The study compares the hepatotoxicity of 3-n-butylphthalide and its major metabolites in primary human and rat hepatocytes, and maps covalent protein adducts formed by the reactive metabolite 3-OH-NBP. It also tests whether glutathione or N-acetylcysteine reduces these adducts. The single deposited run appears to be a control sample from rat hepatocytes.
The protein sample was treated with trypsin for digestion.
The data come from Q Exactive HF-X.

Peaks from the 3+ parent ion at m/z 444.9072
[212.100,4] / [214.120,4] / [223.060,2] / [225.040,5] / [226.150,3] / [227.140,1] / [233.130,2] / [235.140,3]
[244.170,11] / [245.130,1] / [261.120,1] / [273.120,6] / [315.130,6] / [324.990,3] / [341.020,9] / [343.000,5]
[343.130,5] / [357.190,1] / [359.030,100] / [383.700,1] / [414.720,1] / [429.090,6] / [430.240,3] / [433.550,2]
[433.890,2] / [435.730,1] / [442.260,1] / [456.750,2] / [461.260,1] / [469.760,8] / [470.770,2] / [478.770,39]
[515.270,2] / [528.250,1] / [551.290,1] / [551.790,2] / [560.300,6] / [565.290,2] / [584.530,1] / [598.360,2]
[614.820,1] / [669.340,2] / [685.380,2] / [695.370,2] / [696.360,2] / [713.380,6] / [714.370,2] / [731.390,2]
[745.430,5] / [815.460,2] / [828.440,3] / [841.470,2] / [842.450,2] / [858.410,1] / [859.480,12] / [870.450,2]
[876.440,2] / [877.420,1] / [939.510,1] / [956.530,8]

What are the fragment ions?
244.170	y(2)
442.260	y(4)
598.360	y(5)
745.430	y(6)
859.480	y(7)
430.240	y(7)++
956.530	y(8)
478.770	y(8)++
560.300	y(9)++
214.120	b(2)
227.140	y(2)-NH3
841.470	y(7)-H2O
842.450	y(7)-NH3
939.510	y(8)-NH3
469.760	y(8)-H2O++
551.290	y(9)-H2O++
551.790	y(9)-NH3++
515.270	internal-PNFR

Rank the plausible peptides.
NVYPNFRPTPK
Certainty: very high

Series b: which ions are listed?
b2.